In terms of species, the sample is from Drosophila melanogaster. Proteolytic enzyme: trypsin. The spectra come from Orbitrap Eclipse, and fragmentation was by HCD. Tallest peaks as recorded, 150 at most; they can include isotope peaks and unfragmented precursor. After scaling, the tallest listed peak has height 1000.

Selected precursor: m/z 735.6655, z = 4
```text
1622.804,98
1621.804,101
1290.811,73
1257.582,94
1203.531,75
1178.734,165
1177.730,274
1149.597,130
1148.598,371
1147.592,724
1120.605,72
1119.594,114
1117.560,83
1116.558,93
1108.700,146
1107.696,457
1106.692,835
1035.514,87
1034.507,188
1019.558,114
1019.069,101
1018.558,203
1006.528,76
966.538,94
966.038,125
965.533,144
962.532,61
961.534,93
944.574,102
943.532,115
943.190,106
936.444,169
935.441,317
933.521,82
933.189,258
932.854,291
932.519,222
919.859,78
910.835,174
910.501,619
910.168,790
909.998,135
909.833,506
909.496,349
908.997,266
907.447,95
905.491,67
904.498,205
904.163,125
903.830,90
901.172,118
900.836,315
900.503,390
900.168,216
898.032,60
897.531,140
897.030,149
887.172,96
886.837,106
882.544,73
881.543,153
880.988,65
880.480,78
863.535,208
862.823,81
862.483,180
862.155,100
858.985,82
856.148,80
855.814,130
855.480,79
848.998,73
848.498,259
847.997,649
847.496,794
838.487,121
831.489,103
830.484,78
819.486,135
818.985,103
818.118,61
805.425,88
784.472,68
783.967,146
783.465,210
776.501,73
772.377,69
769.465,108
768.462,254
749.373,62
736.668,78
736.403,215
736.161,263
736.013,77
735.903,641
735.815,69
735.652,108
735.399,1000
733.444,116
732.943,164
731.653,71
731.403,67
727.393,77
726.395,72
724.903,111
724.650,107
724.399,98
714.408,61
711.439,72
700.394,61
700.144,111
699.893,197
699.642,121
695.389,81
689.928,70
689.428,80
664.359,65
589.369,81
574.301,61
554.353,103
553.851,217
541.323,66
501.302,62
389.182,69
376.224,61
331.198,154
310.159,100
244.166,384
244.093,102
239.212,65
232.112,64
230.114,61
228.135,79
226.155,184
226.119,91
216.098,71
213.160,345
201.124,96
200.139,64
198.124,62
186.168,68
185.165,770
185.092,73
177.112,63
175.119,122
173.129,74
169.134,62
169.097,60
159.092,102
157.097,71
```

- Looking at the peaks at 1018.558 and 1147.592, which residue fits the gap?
  The match is glutamate (E): gap 129.034, residue mass 129.043.

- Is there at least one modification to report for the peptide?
  Yes (carbamidomethylation on C6).

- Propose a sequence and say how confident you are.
  LVYLRC(cam)VGGEVGATSSLAPKIGPLGLSPK
How sure: 99%

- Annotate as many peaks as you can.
  1106.692: y11, 847.496: y18²⁺, 185.165: a2, 1147.592: b10, 847.997: y18²⁺ isotope, 1107.696: y11 isotope, 244.166: y2, 1148.598: b10 isotope, 213.160: b2, 1177.730: y12, 848.498: y18²⁺ 2nd isotope, 768.462: y8, 553.851: y11²⁺, 783.465: y16²⁺, 863.535: y9-H2O, 1018.558: b9, 226.155: y2-H2O, 1178.734: y12 isotope, 732.943: y15²⁺, 331.198: y3, 881.543: y9, 897.030: y19²⁺, 783.967: y16²⁺ isotope, 1108.700: y11 2nd isotope, 897.531: y19²⁺ isotope, 819.486: y17²⁺ isotope, 1149.597: b10 2nd isotope, 855.814: y26³⁺ isotope, 838.487: y18-H2O²⁺, 733.444: y15²⁺ isotope, 1119.594: a10, 1019.558: b9 isotope, 769.465: y8 isotope, 554.353: y11²⁺ isotope, 818.985: y17²⁺, 244.093: int(GGE), 201.124: int(SL), 961.534: b8, 589.369: y12²⁺, 856.148: y26³⁺ 2nd isotope, 689.428: y14²⁺, 855.480: y26³⁺, 228.135: int(VGA), 173.129: int(SL-CO), 185.092: int(SP), 882.544: y9 isotope, 1290.811: y13, 848.998: y18²⁺ 3rd isotope, 1120.605: a10 isotope, 711.439: y7, 731.653: prec-NH3⁴⁺ isotope, 157.097: y3-H2O²⁺, 689.928: y14²⁺ isotope, 186.168: a2 isotope, 784.472: y16²⁺ 2nd isotope, 731.403: prec-NH3⁴⁺, 501.302: y5, 230.114: int(GAT), 376.224: b3, 962.532: b8 isotope, 574.301: b10²⁺, 898.032: y19²⁺ 2nd isotope, 169.097: int(AP)

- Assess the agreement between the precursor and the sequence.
  Calculated m/z 735.6651 implies an error of +0.5 ppm.

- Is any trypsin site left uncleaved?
  2 found, after R5 and K20.